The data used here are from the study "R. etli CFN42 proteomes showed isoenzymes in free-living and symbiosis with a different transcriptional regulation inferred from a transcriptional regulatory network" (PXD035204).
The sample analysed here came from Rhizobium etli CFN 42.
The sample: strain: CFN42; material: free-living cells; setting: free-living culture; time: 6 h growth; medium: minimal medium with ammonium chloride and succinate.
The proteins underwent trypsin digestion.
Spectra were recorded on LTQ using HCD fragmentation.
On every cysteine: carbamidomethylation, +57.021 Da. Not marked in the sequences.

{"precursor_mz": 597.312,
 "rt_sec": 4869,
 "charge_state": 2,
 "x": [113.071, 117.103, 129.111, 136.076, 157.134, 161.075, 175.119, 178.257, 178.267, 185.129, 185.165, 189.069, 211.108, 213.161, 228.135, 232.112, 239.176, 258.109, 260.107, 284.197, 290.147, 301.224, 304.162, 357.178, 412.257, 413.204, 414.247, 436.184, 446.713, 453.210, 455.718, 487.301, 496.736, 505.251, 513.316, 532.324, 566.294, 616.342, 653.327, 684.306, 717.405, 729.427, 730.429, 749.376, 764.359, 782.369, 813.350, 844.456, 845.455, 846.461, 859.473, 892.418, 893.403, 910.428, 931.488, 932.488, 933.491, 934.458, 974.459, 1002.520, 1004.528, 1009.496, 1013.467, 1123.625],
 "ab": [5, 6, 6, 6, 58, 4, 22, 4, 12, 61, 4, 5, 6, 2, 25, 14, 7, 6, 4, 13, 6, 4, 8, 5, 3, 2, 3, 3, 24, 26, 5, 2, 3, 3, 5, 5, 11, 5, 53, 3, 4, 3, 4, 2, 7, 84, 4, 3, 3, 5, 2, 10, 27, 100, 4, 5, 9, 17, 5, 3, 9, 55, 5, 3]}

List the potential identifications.
- ALVQESIYDR [99%]

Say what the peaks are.
y7 910.428; y6 782.369; b2 185.129; a2 157.134; y8 1009.496; y5 653.327; y7-NH3 893.403; y3 453.210; int VQ 228.135; y7-H2O(2+) 446.713; y1 175.119; b3 284.197; y4 566.294; y7-H2O 892.418; y6-H2O 764.359; int QE 258.109; Imm-Y 136.076; y2 290.147; y7(2+) 455.718; int VQE 357.178; int LV-CO 185.165; y3-NH3 436.184; b4 412.257; y8(2+) 505.251; y8-NH3(2+) 496.736; int LV 213.161
Probable second peptide in the scan: GMASDIEIQAR [z=2] - b2 189.069; b3 260.107; y4 487.301; y5 616.342; y6 729.427; y7 844.456; y8 931.488; y9 1002.520